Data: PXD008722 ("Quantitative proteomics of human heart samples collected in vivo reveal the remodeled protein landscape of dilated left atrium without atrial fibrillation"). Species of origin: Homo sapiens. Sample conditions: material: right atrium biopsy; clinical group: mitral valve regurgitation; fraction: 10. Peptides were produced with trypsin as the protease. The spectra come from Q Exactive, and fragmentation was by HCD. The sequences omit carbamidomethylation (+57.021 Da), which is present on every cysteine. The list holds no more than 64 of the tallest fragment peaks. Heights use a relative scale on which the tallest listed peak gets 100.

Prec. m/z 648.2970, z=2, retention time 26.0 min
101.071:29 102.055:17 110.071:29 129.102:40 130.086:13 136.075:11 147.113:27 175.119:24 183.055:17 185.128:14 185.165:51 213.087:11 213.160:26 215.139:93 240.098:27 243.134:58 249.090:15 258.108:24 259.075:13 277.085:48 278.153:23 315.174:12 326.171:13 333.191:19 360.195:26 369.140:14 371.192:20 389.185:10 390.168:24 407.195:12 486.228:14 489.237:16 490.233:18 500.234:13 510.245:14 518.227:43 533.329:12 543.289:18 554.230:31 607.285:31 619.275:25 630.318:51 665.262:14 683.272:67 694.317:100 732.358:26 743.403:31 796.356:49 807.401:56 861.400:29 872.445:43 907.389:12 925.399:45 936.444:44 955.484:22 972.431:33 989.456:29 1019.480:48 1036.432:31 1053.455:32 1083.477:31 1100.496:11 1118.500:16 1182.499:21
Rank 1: IEQEIEM[Oxidation]EMK
Probability: 99%
Matched intensity: 47%
Backbone bonds with an ion: 9 of 9
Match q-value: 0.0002
Protein: Titin (TTN, Q8WZ42)
Location: 3444-3453
Protein's organism: Homo sapiens
Peaks accounted for: 215.139 a2 | 683.272 y5 | 243.134 b2 | 796.356 y6 | 925.399 y7 | 518.227 y8-H2O^2 | 129.102 y1-H2O | 1053.455 y8 | 554.230 y4 | 1036.432 y8-NH3 | 861.400 y7-CH4SO | 989.456 y8-CH4SO | 101.071 Imm-Q | 147.113 y1 | 732.358 y6-CH4SO | 619.275 y5-CH4SO | 390.168 y3-NH3 | 278.153 y2 | 1182.499 y9 | 371.192 b3 | 490.233 y4-CH4SO | 102.055 Imm-E | 1118.500 y9-CH4SO | 665.262 y5-H2O | 130.086 y1-NH3 | 500.234 b4 | 407.195 y3 | 907.389 y7-H2O | 389.185 y3-H2O
Probably co-isolated: LVM[Oxidation]ELSGEM[Oxidation]VR/2 at m/z 648.32, with 175.119 y1 | 213.160 b2 | 360.195 b3 | 489.237 b4 | 607.285 y5 | 694.317 y6 | 807.401 y7 | 936.444 y8 | 1083.477 y9